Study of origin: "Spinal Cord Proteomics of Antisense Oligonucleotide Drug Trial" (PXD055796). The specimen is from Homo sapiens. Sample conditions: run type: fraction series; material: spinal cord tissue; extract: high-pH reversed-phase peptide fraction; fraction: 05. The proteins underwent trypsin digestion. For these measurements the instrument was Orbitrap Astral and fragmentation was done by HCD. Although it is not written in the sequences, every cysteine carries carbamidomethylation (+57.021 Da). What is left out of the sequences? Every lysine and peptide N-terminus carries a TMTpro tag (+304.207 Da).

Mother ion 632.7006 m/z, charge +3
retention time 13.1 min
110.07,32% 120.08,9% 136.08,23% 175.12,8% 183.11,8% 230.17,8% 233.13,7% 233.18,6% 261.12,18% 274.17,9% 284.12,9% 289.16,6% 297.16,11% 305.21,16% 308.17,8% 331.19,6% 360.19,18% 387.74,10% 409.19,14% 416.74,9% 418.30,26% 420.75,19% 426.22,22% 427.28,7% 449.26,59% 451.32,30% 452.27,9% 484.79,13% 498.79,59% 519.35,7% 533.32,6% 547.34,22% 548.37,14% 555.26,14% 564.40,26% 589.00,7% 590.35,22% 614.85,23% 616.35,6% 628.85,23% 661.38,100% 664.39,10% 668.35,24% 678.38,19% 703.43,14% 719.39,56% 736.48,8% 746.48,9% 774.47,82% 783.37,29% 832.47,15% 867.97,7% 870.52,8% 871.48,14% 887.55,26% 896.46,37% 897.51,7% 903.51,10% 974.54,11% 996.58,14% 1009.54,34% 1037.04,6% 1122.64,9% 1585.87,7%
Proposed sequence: LENLLLLDLQ(deam)HNR
Assignment confidence: 0.99
Molecular formula: C78[13C]7H143N21[15N]2O25
Calculated monoisotopic mass: 1895.0801 Da
Error: -0.1 ppm
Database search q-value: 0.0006
Source protein: Prolargin (PRELP, P51888)
Protein positions: 194-206
Taxon: Homo sapiens
Residues the ladder does not order: none
Assigned peaks:
ion	m/z
imm H	110.07
y1	175.12
y2	289.16
intact tag	305.21
y3-17	409.19
b1	418.30
y3	426.22
a2	519.35
b2	547.34
y4	555.26
b3	661.38
y5	668.35
a4	746.48
b4	774.47
y6	783.37
b5-17	870.52
b5	887.55
y7	896.46
y8	1009.54